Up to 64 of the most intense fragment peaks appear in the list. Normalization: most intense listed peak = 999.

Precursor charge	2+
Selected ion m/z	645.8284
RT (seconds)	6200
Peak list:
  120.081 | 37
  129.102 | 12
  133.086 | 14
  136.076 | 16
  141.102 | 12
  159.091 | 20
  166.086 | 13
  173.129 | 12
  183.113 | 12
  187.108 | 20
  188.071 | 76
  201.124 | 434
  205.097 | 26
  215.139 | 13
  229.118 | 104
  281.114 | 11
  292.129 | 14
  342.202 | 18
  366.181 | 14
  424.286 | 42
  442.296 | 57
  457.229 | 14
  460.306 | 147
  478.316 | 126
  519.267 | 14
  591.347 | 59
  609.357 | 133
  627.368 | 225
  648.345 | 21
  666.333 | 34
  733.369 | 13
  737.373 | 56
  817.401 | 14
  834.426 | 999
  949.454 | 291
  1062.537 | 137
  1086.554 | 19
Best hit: DIIDPAFRASW [almost certain]
Modified residues: none
Theoretical neutral mass: 1289.6404 Da
Share of listed intensity explained: 68%
Bonds covered: 8 of 10
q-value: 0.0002
Species: Homo sapiens
Precursor neutral mass: 1289.642 Da
Residues whose order the peaks leave open: D1-I2, R8-A9
Fragment ions: immonium F = 120.08; immonium W = 159.09; a_2 = 201.12; y_1 = 205.10; b_2 = 229.12; y_2 = 292.13; b_3 = 342.20; b_4 = 457.23; y_4 = 519.27; y_5 = 666.33; y_6 = 737.37; y_7-NH3 = 817.40; y_7 = 834.43; y_8 = 949.45; y_9 = 1062.54; b_10 = 1086.55

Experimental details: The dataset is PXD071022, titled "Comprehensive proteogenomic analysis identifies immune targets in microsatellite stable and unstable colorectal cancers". Source organism: Homo sapiens. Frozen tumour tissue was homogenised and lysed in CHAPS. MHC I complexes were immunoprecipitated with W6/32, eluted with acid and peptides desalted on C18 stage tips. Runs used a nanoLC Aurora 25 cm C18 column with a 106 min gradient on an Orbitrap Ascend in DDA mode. The sample: material: primary tumor tissue (large intestine); clinical group: colorectal adenocarcinoma; extract: HLA class I peptides (W6/32 immunoprecipitation). Measurement was carried out with no protease digestion. The mass spectrometer used for acquisition was Orbitrap Ascend.